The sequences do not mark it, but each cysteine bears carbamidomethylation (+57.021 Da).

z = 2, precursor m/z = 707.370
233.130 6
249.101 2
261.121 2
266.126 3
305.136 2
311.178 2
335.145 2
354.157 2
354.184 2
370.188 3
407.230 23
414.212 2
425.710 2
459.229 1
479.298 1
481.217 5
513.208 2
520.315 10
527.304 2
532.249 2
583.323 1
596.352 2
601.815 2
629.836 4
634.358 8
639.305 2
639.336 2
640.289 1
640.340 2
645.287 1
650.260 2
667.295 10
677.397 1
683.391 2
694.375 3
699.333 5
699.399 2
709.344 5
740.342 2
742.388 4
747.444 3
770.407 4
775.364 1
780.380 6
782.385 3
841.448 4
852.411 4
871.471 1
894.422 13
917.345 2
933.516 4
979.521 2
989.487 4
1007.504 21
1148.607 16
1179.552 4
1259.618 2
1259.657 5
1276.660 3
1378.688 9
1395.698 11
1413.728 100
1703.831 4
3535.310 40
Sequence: HQSQWINLPYK (confidence 99%)
PTMs: none
Formula: C66H96N18O17
Backbone bonds with an ion: 7 of 10
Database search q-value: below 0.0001
Precursor neutral mass: 1412.725 Da
Order taken from the database: S3-Q4, P9-K11
Marked peaks: 407.23 = y3+, 520.32 = y4+, 634.36 = y5+, 747.44 = y6+, 933.52 = y7+, 1148.61 = y9+, 1276.66 = y10+, 266.13 = b2+, 481.22 = b4+, 667.30 = b5+, 780.38 = b6+, 894.42 = b7+, 1007.50 = b8+, 1259.66 = y10-NH3+, 629.84 = y10-H2O++, 249.10 = b2-NH3+, 335.15 = b3-H2O+, 989.49 = b8-H2O+, 639.31 = a5+, 1413.73 = precursor+, 414.21 = internal WIN

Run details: The specimen is from Adineta vaga. The sample: material: whole animal soluble protein extract. The proteins underwent trypsin digestion. Tandem mass spectra were obtained on timsTOF Pro.